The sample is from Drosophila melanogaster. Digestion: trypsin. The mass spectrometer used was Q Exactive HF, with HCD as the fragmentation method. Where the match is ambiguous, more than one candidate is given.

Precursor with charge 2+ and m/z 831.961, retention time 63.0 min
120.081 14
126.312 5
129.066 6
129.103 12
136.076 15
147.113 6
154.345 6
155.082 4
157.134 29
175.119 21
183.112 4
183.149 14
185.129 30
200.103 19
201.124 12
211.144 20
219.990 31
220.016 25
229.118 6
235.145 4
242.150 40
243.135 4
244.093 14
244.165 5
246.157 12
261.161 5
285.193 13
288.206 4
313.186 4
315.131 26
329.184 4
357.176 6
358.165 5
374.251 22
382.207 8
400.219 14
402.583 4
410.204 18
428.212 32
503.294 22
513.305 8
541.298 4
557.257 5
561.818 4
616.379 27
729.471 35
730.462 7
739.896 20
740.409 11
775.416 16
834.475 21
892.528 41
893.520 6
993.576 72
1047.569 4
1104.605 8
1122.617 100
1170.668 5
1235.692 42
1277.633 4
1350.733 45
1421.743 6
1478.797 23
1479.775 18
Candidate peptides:
* LAGADIETYLLEKAR 0.99
Mods: none; Elemental formula: C74H123N19O24; Cleavages seen: 13 of 14; Neutral mass: 1661.907 Da; Order not fixed by the main ion series: Y9-L10
Assignments: 129.066 internal AG, 136.076 immonium Y, 157.134 a2, 175.119 y1, 185.129 b2, 200.103 internal AGA, 201.124 internal DI-CO, 229.118 internal DI, 242.150 b3, 243.135 internal IE, 244.093 internal GAD, 246.157 y2, 285.193 a4, 313.186 b4, 315.131 internal AGAD, 329.184 internal EKA, 357.176 internal GADI, 374.251 y3, 400.219 a5, 410.204 b5-H2O, 428.212 b5, 503.294 y4, 513.305 a6, 541.298 b6, 616.379 y5, 739.896 y13++, 775.416 y14++, 892.528 y7, 993.576 y8, 1104.605 y9-H2O, 1122.617 y9, 1235.692 y10, 1350.733 y11, 1478.797 y13